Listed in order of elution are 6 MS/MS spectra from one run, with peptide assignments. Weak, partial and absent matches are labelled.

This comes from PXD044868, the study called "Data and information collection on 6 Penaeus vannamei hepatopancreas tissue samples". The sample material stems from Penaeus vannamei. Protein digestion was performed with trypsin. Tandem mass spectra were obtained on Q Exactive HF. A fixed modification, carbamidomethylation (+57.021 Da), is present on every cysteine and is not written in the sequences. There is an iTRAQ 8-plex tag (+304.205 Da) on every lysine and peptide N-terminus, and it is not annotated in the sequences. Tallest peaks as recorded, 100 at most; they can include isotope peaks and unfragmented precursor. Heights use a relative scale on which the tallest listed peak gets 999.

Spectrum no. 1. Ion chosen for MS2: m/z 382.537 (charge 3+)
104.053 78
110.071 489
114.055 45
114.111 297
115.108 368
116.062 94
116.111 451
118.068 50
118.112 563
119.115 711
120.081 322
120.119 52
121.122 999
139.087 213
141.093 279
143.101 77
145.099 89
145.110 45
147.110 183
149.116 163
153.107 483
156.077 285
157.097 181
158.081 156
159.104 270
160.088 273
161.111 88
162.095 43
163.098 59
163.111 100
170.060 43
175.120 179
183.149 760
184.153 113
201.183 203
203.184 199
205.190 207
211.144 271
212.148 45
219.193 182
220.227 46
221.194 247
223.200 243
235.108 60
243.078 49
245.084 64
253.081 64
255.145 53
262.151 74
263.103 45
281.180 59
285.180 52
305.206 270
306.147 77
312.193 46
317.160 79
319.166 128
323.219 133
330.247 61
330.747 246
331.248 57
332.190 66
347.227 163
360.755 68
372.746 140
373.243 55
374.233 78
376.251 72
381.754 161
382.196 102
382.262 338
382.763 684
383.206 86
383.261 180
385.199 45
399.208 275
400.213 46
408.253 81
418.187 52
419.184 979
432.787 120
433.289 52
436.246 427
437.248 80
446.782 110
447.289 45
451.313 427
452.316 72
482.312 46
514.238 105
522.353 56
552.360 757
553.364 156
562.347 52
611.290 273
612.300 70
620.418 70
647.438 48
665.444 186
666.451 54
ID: MVPDHSR, probability 80%
Explained peaks: [(104.053, "M immonium"), (110.071, "H immonium"), (114.111, "reporter"), (115.108, "reporter"), (116.111, "reporter"), (118.112, "reporter"), (119.115, "reporter"), (120.119, "reporter"), (121.122, "reporter"), (175.120, "y1+"), (262.151, "y2+"), (306.147, "y5++"), (399.208, "y3+"), (400.213, "y3+ isotope"), (408.253, "a1+"), (436.246, "b1+"), (437.248, "b1+ isotope"), (514.238, "y4+"), (611.290, "y5+")]

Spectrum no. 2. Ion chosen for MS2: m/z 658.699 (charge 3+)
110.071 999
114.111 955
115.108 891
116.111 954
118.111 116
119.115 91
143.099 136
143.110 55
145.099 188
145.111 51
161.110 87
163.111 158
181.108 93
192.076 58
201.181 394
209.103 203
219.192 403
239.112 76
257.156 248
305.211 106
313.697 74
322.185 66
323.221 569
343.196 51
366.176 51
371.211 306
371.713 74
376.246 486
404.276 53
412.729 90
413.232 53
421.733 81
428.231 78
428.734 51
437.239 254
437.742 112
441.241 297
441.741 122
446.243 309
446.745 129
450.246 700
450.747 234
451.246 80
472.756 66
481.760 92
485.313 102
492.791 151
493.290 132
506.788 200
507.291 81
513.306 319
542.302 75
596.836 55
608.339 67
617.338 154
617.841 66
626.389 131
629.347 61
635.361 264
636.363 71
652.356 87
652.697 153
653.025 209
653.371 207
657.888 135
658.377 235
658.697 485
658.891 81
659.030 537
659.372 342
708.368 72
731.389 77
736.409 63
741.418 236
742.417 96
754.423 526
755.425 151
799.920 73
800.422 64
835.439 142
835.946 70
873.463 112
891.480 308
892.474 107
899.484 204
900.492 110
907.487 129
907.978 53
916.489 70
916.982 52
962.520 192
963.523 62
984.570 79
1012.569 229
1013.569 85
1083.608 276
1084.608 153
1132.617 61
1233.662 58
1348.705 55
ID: unidentified

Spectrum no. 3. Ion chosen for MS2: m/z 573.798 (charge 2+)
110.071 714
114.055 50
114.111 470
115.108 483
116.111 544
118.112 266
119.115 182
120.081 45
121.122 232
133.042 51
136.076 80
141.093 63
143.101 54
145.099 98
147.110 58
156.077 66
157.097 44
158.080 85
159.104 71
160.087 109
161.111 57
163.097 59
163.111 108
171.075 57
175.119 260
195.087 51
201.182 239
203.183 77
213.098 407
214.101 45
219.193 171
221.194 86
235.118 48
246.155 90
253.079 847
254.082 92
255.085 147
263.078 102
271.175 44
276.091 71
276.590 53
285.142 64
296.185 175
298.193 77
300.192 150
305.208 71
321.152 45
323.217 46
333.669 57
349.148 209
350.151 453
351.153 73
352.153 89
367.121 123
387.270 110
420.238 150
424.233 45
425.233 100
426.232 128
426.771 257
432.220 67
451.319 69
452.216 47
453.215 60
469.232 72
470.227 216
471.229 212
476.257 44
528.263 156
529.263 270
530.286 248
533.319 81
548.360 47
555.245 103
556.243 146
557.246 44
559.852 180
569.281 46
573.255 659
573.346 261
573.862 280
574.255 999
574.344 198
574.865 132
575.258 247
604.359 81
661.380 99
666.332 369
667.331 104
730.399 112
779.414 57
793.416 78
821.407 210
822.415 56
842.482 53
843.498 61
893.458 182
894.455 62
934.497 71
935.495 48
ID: DLAGCIHG, probability 65%
Explained peaks: [(110.071, "H immonium"), (114.111, "reporter"), (115.108, "reporter"), (116.111, "reporter"), (118.112, "reporter"), (119.115, "reporter"), (121.122, "reporter"), (133.042, "C(cam) immonium"), (195.087, "y2-H2O+"), (213.098, "y2+"), (214.101, "y2+ isotope"), (420.238, "b1+"), (533.319, "b2+"), (604.359, "b3+"), (661.380, "b4+"), (793.416, "a5+"), (821.407, "b5+"), (822.415, "b5+ isotope"), (934.497, "b6+"), (935.495, "b6+ isotope")]

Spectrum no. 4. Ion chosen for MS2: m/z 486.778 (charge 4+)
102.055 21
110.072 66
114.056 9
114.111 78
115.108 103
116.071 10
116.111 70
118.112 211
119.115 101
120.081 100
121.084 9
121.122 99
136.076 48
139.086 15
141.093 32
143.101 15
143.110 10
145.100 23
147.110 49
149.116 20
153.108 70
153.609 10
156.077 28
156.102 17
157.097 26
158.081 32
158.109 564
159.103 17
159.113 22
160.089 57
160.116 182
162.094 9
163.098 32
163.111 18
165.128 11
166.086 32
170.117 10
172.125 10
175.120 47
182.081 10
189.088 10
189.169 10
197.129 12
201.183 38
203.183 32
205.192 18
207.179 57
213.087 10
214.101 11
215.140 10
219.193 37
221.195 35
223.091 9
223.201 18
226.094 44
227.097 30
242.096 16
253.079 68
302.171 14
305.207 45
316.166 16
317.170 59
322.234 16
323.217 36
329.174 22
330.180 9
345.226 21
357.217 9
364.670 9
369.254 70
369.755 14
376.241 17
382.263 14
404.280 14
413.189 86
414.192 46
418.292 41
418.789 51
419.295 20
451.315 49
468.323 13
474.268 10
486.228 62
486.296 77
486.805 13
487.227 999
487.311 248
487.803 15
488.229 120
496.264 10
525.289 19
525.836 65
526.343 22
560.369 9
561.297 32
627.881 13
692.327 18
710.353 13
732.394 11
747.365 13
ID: KVVDFGESEAVR, probability 90%
Formula: C72[13C]14H142N22[15N]2O26
Share of listed intensity explained: 20%
Backbone bonds with an ion: 10 of 11
Peptide ends: one end was not made by the enzyme
Stretches of unproven order: A10-V11
Explained peaks: [(102.055, "E immonium"), (114.111, "reporter"), (115.108, "reporter"), (116.111, "reporter"), (118.112, "reporter"), (119.115, "reporter"), (121.122, "reporter"), (175.120, "y1+"), (345.226, "y3+"), (369.254, "b1++"), (369.755, "b1++ isotope"), (418.789, "b2++"), (468.323, "b3++"), (474.268, "y4+"), (525.836, "b4++"), (561.297, "y5+"), (627.881, "b6++"), (747.365, "y7+")]

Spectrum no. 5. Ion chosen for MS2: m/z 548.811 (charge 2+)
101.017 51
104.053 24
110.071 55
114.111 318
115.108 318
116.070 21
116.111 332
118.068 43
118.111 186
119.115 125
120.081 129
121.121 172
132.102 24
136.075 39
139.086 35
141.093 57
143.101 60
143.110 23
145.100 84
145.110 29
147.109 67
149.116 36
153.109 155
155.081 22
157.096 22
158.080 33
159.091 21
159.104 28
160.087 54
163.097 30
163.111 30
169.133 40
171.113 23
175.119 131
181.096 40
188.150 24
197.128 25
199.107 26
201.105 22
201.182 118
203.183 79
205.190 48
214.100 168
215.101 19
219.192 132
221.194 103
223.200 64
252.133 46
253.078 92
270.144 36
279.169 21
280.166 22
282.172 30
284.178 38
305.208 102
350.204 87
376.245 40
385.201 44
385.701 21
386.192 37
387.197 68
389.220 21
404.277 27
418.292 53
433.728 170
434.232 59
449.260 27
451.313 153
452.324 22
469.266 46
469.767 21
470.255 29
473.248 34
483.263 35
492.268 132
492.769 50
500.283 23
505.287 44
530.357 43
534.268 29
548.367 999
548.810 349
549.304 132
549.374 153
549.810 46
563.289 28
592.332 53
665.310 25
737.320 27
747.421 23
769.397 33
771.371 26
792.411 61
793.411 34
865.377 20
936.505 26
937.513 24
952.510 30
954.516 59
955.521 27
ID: AELEAFL, probability 75%
Explained peaks: [(114.111, "reporter"), (115.108, "reporter"), (116.111, "reporter"), (118.111, "reporter"), (119.115, "reporter"), (121.121, "reporter"), (132.102, "y1+"), (279.169, "y2+"), (350.204, "y3+"), (376.245, "b1+"), (505.287, "b2+"), (548.810, "parent++"), (592.332, "y5+"), (747.421, "b4+")]

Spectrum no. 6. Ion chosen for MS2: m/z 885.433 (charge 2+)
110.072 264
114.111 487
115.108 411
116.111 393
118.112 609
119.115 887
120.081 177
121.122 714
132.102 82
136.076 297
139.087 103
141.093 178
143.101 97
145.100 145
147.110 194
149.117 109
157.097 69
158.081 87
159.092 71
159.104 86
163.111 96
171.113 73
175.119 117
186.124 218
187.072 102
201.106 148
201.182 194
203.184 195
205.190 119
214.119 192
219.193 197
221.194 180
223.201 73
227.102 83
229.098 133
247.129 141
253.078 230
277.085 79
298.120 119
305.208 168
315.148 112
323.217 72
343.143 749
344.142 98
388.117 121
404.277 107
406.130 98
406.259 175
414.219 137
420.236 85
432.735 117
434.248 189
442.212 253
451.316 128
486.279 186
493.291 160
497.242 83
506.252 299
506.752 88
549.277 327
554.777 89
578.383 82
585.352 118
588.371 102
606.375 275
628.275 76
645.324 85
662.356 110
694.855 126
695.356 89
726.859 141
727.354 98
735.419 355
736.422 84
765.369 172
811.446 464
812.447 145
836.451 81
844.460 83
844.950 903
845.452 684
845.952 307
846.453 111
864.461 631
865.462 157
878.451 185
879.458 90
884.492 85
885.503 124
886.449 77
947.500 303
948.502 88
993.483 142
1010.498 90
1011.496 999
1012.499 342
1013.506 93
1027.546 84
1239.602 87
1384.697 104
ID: TSIEEM[+15.9949]PMNVADL, probability 99%
Formula: C67[13C]7H124N17[15N]O27S2
Share of listed intensity explained: 45%
Backbone bonds with an ion: 9 of 12
Peptide ends: one end was not made by the enzyme
Stretches of unproven order: P7-M8, N9-A11
Explained peaks: [(114.111, "reporter"), (115.108, "reporter"), (116.111, "reporter"), (118.112, "reporter"), (119.115, "reporter"), (121.122, "reporter"), (132.102, "y1+"), (247.129, "y2+"), (343.143, "internal PMN"), (388.117, "internal EEM[+15.9949]-H2O"), (406.130, "internal EEM[+15.9949]"), (406.259, "b1+"), (442.212, "internal PMNV"), (493.291, "b2+"), (578.383, "a3+"), (588.371, "b3-H2O+"), (606.375, "b3+"), (628.275, "internal PMNVAD"), (735.419, "b4+"), (736.422, "b4+ isotope"), (864.461, "b5+"), (865.462, "b5+ isotope"), (947.500, "b6-CH4SO+"), (948.502, "b6-CH4SO+ isotope"), (993.483, "b6-H2O+"), (1011.496, "b6+"), (1012.499, "b6+ isotope"), (1013.506, "b6+ 2nd isotope"), (1239.602, "b8+")]